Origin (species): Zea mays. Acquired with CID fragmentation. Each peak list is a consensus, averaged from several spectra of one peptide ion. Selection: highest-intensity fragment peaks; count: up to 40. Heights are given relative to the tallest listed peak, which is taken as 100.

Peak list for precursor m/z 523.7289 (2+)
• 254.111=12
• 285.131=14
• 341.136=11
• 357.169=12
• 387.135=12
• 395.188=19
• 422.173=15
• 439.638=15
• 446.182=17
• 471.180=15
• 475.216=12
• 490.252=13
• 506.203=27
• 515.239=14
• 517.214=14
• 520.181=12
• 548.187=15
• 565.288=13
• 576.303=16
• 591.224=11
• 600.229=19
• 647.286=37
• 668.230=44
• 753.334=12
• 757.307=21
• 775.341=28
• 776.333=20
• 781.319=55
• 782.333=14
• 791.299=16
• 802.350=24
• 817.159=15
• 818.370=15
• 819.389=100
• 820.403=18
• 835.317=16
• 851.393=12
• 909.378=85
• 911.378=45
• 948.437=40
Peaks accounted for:
m/z 422.173: y3 +C(+57.02)SR
m/z 668.230: y5 +DM
m/z 781.319: y6 +L
m/z 909.378: y7 +Q
m/z 446.182: y7-H2O 2+
m/z 782.333: y6 13C
Hits: {"HQLDMC(+57.02)SR": "99%"}
Mods: carbamidomethylation on C6
Elemental formula: C40H67N15O14S2
Intensity explained: 25%
Bond coverage: 4 of 7